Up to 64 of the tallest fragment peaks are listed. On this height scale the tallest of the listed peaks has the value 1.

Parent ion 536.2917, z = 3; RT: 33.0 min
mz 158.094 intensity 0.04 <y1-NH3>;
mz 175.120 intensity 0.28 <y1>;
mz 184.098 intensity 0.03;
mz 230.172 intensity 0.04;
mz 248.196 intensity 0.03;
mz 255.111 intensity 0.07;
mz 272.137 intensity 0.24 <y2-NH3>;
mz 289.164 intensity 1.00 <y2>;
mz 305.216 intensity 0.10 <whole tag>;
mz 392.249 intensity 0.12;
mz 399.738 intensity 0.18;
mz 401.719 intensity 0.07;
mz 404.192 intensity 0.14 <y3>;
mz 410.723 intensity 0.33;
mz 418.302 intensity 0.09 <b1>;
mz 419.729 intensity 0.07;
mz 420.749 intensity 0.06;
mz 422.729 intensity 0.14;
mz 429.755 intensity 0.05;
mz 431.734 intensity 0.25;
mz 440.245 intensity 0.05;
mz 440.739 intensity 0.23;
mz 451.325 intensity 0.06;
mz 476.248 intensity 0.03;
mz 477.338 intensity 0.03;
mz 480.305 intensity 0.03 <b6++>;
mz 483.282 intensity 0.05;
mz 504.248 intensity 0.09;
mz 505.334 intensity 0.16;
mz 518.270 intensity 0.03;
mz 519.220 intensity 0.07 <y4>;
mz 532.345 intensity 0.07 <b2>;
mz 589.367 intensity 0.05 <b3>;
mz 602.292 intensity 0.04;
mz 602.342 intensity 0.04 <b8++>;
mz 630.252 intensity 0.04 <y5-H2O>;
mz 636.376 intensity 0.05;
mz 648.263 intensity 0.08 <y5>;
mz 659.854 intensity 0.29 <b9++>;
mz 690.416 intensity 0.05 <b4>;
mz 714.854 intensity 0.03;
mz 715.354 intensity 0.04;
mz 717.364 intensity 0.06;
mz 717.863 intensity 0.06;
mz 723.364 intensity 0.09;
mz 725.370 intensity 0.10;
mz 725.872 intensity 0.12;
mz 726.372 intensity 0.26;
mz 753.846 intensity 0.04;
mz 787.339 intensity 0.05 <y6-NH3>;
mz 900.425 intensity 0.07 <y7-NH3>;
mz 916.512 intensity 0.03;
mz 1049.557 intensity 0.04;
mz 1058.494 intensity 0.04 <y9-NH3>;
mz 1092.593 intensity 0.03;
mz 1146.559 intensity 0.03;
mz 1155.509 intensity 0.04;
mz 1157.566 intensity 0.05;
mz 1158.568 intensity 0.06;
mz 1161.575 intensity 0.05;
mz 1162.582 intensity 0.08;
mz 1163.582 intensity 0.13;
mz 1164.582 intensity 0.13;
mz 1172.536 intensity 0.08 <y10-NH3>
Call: (+304.21)-LNGTLREDDNR (confidence 99%)
Mods: a TMTpro tag on the N-terminus
Formula: C59[13C]7H112N20[15N]2O24
Calculated monoisotopic mass: 1605.8395 Da
Mass error: +8.5 ppm
Share of listed intensity explained: 43%
Backbone bonds with an ion: 9 of 10
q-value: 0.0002
Source protein: Splicing factor 1 (Sf1, Q64213)
Protein positions: 250-260
Taxon: Mus musculus

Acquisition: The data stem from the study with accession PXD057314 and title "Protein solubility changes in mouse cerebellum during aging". Sample from Mus musculus. Recorded for this sample: run type: fraction series; material: cerebellum; fraction: 54. The digesting enzyme was trypsin. For these measurements the instrument was Orbitrap Exploris 480 and fragmentation was done by HCD.